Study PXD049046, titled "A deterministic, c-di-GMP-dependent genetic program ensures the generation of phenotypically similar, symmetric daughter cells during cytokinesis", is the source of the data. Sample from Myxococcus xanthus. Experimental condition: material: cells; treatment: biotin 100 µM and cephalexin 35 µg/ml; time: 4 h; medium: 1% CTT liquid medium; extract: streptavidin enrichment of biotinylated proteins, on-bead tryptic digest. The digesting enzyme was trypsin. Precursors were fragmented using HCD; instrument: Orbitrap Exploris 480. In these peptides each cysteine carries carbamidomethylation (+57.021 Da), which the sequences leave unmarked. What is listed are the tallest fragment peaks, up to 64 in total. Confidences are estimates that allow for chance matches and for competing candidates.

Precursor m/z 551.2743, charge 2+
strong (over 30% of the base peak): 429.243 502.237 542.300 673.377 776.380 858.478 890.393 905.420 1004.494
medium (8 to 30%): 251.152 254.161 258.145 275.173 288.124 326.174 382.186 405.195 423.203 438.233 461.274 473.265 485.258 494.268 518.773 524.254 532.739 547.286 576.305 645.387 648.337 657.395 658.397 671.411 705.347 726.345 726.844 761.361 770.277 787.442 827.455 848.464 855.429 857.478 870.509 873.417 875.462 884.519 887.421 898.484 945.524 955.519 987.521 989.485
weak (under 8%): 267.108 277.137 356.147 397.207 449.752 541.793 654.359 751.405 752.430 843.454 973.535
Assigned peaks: 461.274: y5, 576.305: y6 +D, 705.347: y7 +E, 776.380: y8 +A, 905.420: y9 +E, 1004.494: y10 +V, 326.174: b3 +PVE, 397.207: b4 +A, 887.421: y9-H2O, 258.145: int. GTV
Top hit: PVEAEDGGTVK (99%)
PTMs: none; Molecular formula: C46H76N12O19; Calculated monoisotopic mass: 1100.5350 Da; Precursor mass error: -0.8 ppm; Explained intensity: 25%; From protein: Acetyl-CoA carboxylase biotin carboxyl carrier protein subunit (BHS09_27985, Q1A7N3); Position in protein: 40-50; Species: Myxococcus xanthus; Measured neutral mass: 1100.534 Da; Peptide ends: one end was not made by the enzyme; Residues the ladder does not order: G7-K11